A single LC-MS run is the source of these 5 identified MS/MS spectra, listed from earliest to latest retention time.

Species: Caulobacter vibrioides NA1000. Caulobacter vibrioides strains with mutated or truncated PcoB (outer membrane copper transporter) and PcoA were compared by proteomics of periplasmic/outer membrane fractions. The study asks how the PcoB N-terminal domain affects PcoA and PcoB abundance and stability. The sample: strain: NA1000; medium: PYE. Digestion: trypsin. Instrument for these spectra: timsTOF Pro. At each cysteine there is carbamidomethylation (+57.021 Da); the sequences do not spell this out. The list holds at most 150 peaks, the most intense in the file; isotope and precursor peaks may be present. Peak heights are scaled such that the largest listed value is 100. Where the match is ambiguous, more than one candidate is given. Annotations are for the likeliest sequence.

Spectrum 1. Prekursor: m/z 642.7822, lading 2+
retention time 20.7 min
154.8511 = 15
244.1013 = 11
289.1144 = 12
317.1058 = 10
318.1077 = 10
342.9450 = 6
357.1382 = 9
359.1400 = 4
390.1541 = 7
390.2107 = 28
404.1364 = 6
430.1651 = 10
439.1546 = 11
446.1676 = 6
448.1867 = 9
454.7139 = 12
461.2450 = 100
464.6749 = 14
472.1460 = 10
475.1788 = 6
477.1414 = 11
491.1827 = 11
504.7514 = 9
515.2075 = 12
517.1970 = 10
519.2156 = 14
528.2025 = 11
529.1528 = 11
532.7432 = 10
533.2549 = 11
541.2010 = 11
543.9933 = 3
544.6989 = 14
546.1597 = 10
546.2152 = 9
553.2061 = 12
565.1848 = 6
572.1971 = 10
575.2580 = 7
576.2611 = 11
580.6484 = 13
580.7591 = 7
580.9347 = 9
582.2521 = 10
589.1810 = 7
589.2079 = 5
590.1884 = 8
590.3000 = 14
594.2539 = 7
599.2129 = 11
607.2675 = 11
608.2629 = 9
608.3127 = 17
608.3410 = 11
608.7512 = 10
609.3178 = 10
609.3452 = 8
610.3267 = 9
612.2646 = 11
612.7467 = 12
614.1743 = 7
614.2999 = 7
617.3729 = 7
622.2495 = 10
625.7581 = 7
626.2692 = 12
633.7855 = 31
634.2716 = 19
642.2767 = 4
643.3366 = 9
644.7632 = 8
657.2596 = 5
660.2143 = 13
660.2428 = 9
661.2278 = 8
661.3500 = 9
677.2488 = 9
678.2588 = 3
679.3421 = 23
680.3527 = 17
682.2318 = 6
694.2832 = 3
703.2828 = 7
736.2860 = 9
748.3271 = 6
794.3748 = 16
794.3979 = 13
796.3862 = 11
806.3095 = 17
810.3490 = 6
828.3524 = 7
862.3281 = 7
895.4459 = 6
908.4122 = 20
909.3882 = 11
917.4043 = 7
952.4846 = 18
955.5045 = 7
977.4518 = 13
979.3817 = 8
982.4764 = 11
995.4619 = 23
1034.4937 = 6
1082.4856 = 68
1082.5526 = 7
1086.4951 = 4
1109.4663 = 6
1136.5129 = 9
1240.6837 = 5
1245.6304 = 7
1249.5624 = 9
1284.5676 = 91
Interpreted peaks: y4 at 390.2107, y5 at 461.2450, y6 at 608.3127, y7 at 679.3421, y8 at 794.3748, y9 at 908.4122, y9++ at 454.7139, y10 at 995.4619, y11 at 1082.4856, y12++ at 607.2675, b5 at 491.1827, b7 at 677.2488, y6-H2O at 590.3000, y7-H2O at 661.3500, y10-H2O at 977.4518, y11-H2O++ at 532.7432, b4-H2O at 359.1400, b6-NH3 at 589.1810, b7-NH3 at 660.2143, b8-H2O at 806.3095, b10-NH3 at 979.3817, parent-H2O++ at 633.7855, parent-NH3++ at 634.2716, int SSN at 289.1144, int SND at 317.1058, int SSND at 404.1364, y6 M+1 at 609.3178
Proposed peptides:
1. AMSSNDAFATGGR 99%
Modified residues: none; Bonds covered: 9 of 12; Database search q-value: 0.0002; Species: Caulobacter vibrioides; Observed mass: 1283.550 Da

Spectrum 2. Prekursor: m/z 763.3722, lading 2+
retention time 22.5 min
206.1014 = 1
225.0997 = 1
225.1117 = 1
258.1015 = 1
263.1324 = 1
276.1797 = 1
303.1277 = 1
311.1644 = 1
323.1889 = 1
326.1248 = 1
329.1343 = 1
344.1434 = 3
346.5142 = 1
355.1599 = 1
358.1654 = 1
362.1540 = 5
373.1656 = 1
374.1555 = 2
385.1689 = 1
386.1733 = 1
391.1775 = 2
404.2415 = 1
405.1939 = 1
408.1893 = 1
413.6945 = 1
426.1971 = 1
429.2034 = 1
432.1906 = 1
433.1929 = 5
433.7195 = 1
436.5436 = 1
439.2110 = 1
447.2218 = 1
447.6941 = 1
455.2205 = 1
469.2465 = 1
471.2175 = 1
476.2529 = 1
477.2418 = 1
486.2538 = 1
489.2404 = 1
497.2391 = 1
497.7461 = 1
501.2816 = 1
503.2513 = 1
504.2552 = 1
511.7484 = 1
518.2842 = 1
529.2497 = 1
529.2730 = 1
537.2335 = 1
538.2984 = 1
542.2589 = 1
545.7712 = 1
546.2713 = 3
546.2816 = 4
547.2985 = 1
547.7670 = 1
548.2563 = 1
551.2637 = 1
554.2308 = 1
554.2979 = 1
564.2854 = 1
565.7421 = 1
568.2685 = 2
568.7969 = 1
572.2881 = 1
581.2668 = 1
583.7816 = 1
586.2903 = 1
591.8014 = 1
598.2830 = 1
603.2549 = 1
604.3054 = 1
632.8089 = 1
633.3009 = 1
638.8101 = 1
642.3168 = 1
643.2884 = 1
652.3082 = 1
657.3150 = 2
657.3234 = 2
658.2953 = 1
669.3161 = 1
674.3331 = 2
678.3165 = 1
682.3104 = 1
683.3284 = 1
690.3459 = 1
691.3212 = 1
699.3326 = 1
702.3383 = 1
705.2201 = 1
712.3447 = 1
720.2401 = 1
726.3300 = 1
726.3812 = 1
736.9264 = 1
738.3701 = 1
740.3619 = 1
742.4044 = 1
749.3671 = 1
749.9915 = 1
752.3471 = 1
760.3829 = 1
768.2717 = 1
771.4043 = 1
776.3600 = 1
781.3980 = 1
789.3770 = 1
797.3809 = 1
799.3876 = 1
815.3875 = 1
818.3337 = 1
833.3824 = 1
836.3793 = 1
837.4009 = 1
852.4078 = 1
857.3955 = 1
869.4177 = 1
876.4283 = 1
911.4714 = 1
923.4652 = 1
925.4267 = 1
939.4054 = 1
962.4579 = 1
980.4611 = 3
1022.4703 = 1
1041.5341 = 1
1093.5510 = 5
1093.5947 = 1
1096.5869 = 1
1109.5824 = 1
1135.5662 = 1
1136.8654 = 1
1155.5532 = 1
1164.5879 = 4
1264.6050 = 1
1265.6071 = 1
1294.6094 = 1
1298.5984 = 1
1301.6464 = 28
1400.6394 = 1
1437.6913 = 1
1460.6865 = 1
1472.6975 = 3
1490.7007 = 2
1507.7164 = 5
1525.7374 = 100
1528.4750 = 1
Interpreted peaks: y3 at 391.1775, y6 at 738.3701, y7 at 852.4078, y9 at 980.4611, y10 at 1093.5510, y11 at 1164.5879, y12 at 1301.6464, b2 at 225.0997, b3 at 362.1540, b4 at 433.1929, b5 at 546.2816, b7 at 674.3331, b10 at 1022.4703, b10++ at 511.7484, b11 at 1135.5662, b12 at 1264.6050, b12++ at 632.8089, y3-H2O at 373.1656, y3-NH3 at 374.1555, y4-H2O at 486.2538, y9-H2O at 962.4579, y12-H2O++ at 642.3168, b3-H2O at 344.1434, b8-NH3++ at 386.1733, b9-H2O at 857.3955, b9-H2O++ at 429.2034, a5 at 518.2842, parent at 1525.7374
Proposed peptides:
1. SHHALGANSFIEDK 90%
Modified residues: none; Bonds covered: 9 of 13; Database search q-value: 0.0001; Species: Caulobacter vibrioides; Observed mass: 1524.730 Da

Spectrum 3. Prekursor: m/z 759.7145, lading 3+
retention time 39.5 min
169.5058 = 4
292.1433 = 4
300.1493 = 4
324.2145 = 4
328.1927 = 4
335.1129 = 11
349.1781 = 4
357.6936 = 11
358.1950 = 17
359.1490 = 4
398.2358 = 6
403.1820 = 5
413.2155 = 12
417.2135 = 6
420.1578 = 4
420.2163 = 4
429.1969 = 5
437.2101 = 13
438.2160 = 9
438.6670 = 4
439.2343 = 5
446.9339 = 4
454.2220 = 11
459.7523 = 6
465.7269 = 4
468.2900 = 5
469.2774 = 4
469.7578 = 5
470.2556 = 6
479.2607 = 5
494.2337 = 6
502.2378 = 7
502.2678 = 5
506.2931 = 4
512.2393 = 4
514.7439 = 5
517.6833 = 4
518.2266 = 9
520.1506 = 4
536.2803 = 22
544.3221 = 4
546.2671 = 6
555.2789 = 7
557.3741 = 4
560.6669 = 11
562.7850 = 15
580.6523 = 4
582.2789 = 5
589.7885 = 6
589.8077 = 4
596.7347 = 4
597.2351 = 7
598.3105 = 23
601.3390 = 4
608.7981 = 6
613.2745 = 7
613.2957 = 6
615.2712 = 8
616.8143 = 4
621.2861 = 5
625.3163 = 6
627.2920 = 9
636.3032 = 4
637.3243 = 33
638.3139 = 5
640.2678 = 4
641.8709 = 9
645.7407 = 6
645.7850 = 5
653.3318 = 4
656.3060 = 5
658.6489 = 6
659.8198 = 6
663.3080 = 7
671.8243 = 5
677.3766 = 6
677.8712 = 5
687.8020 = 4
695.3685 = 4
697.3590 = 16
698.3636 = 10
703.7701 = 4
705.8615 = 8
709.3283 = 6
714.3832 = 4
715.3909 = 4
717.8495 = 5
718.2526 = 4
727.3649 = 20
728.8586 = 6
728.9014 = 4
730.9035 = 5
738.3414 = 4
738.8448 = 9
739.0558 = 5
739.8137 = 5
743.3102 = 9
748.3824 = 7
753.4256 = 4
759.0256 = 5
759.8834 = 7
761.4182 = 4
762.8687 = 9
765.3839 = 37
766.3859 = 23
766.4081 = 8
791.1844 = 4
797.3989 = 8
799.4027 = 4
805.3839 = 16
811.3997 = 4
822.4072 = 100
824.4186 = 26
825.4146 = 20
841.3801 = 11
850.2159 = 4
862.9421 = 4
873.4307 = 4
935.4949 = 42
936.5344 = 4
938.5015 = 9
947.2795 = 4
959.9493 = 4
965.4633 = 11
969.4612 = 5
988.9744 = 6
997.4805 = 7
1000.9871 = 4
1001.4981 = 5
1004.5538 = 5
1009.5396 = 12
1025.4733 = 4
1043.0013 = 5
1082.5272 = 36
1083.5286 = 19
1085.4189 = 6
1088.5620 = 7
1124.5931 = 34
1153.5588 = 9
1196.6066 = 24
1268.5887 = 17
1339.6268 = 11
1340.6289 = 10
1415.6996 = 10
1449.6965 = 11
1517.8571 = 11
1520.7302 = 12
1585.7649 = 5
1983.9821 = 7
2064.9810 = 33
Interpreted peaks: y3 at 437.2101, y4 at 536.2803, y5 at 637.3243, y6 at 765.3839, y7 at 822.4072, y8 at 935.4949, y9 at 1082.5272, y10 at 1153.5588, y11 at 1268.5887, y12 at 1339.6268, y19++ at 997.4805, y20 at 2064.9810, b5 at 398.2358, b6 at 469.2774, b8 at 697.3590, b10 at 938.5015, b11 at 1009.5396, y7-NH3 at 805.3839, y13-H2O++ at 717.8495, y18-H2O++ at 959.9493, b8 M+1 at 698.3636, y6 M+1 at 766.3859, y9 M+1 at 1083.5286, y12 M+1 at 1340.6289
Proposed peptides:
1. VIAGGANNQLADAM[+15.9949]IGQTVFDR 99%
Modified residues: oxidation on M14; Bonds covered: 15 of 21; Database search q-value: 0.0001; Species: Caulobacter vibrioides; Observed mass: 2276.122 Da

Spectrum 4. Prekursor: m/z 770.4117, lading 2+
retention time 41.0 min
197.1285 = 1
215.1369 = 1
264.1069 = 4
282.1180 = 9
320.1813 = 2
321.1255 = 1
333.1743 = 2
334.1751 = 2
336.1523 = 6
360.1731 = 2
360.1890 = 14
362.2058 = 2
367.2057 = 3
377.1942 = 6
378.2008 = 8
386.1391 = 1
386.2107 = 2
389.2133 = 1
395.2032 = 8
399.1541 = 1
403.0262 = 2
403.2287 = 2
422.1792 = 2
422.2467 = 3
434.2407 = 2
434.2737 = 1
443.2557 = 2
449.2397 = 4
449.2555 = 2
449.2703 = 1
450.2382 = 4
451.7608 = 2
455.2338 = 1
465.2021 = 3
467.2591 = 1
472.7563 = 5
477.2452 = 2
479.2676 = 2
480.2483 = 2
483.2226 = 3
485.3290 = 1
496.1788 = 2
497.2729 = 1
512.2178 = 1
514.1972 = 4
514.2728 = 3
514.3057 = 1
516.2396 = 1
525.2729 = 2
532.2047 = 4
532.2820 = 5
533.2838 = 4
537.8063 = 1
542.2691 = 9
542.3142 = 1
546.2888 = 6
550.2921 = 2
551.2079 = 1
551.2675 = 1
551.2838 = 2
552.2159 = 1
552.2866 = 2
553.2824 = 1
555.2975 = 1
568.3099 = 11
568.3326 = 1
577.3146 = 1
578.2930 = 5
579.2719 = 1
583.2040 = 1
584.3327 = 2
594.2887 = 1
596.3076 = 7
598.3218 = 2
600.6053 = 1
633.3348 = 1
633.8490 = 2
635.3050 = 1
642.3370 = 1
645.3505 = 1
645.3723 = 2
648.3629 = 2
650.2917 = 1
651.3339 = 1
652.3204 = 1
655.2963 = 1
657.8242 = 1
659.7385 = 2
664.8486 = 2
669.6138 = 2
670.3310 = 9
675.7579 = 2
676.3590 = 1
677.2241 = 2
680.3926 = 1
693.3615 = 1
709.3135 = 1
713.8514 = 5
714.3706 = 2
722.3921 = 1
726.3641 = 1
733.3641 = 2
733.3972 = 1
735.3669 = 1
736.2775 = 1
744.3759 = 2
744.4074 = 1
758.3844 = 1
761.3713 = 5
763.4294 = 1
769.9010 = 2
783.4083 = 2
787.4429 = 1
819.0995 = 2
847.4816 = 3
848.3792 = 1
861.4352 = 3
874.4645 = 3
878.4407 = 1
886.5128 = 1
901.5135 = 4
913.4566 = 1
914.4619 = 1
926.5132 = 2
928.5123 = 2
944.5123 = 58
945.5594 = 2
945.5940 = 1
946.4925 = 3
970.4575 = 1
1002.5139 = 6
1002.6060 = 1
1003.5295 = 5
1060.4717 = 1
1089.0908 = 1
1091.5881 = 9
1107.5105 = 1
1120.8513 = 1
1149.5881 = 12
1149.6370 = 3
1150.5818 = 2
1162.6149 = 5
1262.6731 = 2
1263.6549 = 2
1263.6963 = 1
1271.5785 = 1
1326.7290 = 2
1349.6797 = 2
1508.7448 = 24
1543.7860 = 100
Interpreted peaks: y6 at 532.2820, y7 at 645.3723, y10 at 944.5123, y10++ at 472.7563, y11 at 1091.5881, y11++ at 546.2888, y12 at 1162.6149, b2 at 215.1369, b3 at 378.2008, b4 at 449.2397, b5 at 596.3076, b6 at 693.3615, y4-H2O at 386.2107, y6-H2O at 514.2728, y10-H2O at 926.5132, b2-H2O at 197.1285, b3-H2O at 360.1890, b5-H2O at 578.2930, a5 at 568.3099, int TYA at 336.1523, int TYAF at 483.2226, y6 M+1 at 533.2838
Proposed peptides:
1. LTYAFPTTLGAASAR 90%
Modified residues: none; Bonds covered: 7 of 14; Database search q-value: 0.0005; Species: Caulobacter vibrioides; Observed mass: 1538.809 Da

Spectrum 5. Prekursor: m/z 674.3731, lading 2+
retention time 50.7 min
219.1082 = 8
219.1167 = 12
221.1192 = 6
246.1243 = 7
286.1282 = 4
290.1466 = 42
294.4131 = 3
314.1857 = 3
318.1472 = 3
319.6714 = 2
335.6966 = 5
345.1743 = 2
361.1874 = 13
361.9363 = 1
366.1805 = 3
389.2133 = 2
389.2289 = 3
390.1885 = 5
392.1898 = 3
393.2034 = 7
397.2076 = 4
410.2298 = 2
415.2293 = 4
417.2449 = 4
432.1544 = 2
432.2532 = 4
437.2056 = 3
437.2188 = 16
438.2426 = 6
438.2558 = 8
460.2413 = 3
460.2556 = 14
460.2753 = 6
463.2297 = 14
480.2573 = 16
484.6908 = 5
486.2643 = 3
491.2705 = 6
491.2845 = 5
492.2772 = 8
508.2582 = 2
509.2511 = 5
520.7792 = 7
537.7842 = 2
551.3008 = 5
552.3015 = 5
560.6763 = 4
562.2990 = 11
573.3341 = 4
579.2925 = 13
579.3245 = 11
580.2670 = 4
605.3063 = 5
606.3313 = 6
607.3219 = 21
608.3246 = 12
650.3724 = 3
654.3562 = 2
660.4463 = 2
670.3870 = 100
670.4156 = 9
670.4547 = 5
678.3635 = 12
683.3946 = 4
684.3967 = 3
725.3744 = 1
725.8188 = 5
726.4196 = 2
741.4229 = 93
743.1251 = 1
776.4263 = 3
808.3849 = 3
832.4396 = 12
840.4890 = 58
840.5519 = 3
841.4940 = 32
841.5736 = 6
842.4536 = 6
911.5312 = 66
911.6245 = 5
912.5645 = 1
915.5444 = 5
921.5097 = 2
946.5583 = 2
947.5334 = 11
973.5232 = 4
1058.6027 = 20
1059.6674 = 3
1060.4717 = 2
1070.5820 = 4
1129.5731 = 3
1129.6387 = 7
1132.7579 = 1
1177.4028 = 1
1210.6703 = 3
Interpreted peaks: y5 at 573.3341, y6 at 670.3870, y6++ at 335.6966, y7 at 741.4229, y8 at 840.4890, y9 at 911.5312, y11 at 1129.6387, b2 at 219.1167, b3 at 290.1466, b4 at 437.2188, b5 at 508.2582, b6 at 607.3219, b7 at 678.3635, b9 at 832.4396, b11 at 1058.6027, a5 at 480.2573, a6 at 579.3245, int AAFA at 361.1874, b6 M+1 at 608.3246, y8 M+1 at 841.4940
Proposed peptides:
1. FAAFAVAPGLLDR 99%
Modified residues: none; Bonds covered: 9 of 12; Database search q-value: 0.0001; Species: Caulobacter vibrioides; Observed mass: 1346.732 Da